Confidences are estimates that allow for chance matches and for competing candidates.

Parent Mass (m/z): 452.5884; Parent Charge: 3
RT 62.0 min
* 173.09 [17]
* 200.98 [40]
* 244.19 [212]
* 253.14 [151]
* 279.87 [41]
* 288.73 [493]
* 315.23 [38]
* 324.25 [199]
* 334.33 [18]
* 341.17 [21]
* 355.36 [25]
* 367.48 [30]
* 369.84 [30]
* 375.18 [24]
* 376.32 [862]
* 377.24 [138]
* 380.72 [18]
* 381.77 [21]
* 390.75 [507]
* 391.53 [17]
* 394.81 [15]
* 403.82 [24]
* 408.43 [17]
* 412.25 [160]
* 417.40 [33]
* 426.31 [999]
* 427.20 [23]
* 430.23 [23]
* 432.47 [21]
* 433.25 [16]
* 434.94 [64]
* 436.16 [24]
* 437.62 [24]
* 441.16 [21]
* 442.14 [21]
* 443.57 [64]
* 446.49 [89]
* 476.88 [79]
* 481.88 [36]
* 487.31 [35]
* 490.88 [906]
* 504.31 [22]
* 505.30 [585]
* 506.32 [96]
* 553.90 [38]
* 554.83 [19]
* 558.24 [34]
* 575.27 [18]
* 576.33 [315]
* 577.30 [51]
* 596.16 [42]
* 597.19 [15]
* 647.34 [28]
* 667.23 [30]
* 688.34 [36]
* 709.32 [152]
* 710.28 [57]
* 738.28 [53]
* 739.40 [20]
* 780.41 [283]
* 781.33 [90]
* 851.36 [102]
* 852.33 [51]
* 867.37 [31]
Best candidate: YRFEIAAEK(+229.16) [almost certain, 99%]
Chemical formula: C60[13C]4H99N14[15N]O17 | Calculated mass: 1354.7448 Da | Mass error: -1.0 ppm | Bond coverage: 4 of 8 | Observed mass: 1354.743 Da | Order not fixed by the main ion series: Y1-I5
Fragment matches: 426.31 is b7^2+, 490.88 is b8^2+, 376.32 is y1, 505.30 is y2, 390.75 is b6^2+, 288.73 is y3^2+, 576.33 is y3, 780.41 is b6, 324.25 is y4^2+, 709.32 is b5, 253.14 is y2^2+, 377.24 is y1 isotope, 851.36 is b7, 506.32 is y2 isotope, 781.33 is b6 isotope, 446.49 is precursor-H2O^3+, 710.28 is b5 isotope, 852.33 is b7 isotope, 577.30 is y3 isotope, 487.31 is y2-H2O, 647.34 is y4, 355.36 is b5^2+

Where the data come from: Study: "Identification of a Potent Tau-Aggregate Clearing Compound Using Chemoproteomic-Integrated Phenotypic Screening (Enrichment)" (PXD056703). The sample was taken from Homo sapiens. Experimental condition: strain: SH-SY5Y; material: cell lysate; extract: streptavidin enrichment of probe-labelled proteins. Cleaved with trypsin. Spectra from Orbitrap Fusion Lumos, fragmentation method CID. Low-resolution MS/MS; allow 0.5 m/z on fragment masses.